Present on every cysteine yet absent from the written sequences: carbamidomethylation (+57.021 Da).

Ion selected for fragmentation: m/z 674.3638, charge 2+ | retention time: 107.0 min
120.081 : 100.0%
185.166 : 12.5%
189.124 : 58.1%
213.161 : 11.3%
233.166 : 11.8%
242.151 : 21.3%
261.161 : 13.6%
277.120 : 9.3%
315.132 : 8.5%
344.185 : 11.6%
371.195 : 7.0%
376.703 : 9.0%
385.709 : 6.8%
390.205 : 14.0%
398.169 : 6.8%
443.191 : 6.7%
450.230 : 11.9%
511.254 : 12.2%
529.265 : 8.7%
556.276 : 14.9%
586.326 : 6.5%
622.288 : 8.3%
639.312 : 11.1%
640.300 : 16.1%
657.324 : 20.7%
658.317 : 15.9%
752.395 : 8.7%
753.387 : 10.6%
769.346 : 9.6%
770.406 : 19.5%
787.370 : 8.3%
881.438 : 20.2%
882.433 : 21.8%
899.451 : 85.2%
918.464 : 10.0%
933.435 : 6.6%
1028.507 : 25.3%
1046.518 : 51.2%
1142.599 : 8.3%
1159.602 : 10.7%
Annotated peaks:
| m/z | ion |
|---|---|
| 189.124 | y2 |
| 242.151 | b2 |
| 371.195 | b3 |
| 556.276 | b5 |
| 657.324 | b6 |
| 770.406 | b7 |
| 899.451 | b8 |
| 1046.518 | b9 |
| 1159.602 | b10 |
| 639.312 | b6-18 |
| 640.300 | b6-17 |
| 752.395 | b7-18 |
| 753.387 | b7-17 |
| 881.438 | b8-18 |
| 1028.507 | b9-18 |
| 185.166 | internal LV-28 |
| 213.161 | internal LV |
| 233.166 | internal FL-28 |
| 261.161 | internal FL |
| 277.120 | internal EF |
| 315.132 | internal QEG |
| 344.185 | internal TLE |
| 390.205 | internal LEF |
| 443.191 | internal QEGQ |
| 120.081 | F immonium |
| 882.433 | b8-18+i |
Candidate: LQEGQTLEFLVA (confident, 98%)
Modifications: none
Elemental formula: C61H98N14O20
Calculated monoisotopic mass: 1346.7082 Da
Precursor mass error: +3.6 ppm
Intensity explained: 82%
Bond coverage: 8 of 11
Taxon: Homo sapiens
Neutral mass: 1346.713 Da
Order not fixed by the main ion series: L1-Q2, G4-Q5, V11-A12

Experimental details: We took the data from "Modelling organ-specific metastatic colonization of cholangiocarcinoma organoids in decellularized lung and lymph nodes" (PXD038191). The sample material stems from Homo sapiens. Conditions of this sample: material: decellularized lung tissue. enzyme=trypsin. The fragmentation method was HCD, and the measurements were made on Orbitrap Fusion Lumos.